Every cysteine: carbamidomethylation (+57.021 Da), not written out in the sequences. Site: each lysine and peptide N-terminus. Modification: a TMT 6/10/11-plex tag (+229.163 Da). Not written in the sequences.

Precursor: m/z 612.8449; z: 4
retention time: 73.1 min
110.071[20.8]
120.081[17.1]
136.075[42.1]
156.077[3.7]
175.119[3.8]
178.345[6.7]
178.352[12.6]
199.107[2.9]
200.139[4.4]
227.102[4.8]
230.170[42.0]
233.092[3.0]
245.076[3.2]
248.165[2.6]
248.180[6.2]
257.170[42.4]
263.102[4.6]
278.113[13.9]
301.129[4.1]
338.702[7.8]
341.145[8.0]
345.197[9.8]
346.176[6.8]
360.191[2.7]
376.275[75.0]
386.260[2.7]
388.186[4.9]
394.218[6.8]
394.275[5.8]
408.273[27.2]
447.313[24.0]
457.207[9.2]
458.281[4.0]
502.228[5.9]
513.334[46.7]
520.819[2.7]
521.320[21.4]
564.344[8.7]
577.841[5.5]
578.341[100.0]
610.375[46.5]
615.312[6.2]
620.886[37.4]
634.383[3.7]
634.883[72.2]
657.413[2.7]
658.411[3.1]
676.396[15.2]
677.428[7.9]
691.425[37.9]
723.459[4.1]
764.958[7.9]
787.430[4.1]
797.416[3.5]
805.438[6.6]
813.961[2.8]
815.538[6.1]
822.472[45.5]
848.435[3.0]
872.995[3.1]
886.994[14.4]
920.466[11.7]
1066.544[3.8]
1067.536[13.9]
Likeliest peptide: DLKPENLLFDEYHK
Probability: 0.99
Next best: none found
Mods: only the fixed ones | Theoretical neutral mass: 2447.3669 Da | Precursor mass error: -6.7 ppm | Cleavages seen: 12 of 13 | Protein: Maternal embryonic leucine zipper kinase (MELK, Q14680) | Location: 132-145 | Species: Homo sapiens | Neutral mass: 2447.350 Da
Annotation: Imm-H at 110.071 | Imm-F at 120.081 | Imm-Y at 136.075 | int PE-CO at 199.107 | int PE at 227.102 | tag ion at 230.170 | int DE at 245.076 | y2^2+ at 257.170 | int FD at 263.102 | int YH at 301.129 | y3^2+ at 338.702 | int PEN at 341.145 | b1 at 345.197 | y1 at 376.275 | b3^2+ at 408.273 | b2 at 458.281 | y2 at 513.334 | b5^2+ at 521.320 | b6^2+ at 578.341 | b7^2+ at 634.883 | y3 at 676.396 | b8^2+ at 691.425 | b9^2+ at 764.958 | y4-H2O at 787.430 | y4 at 805.438 | b10-NH3^2+ at 813.961 | b3 at 815.538 | b10^2+ at 822.472 | b11^2+ at 886.994 | y5 at 920.466 | y6 at 1067.536

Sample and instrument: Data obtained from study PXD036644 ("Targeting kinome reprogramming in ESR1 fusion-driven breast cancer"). Species listed for the study: Homo sapiens and Mus musculus. Experimental condition: material: patient-derived xenograft tumor; clinical group: ER-positive breast cancer; fraction: 04. Protein cleavage by trypsin. Fragment spectra were generated by HCD and measured on LTQ Orbitrap.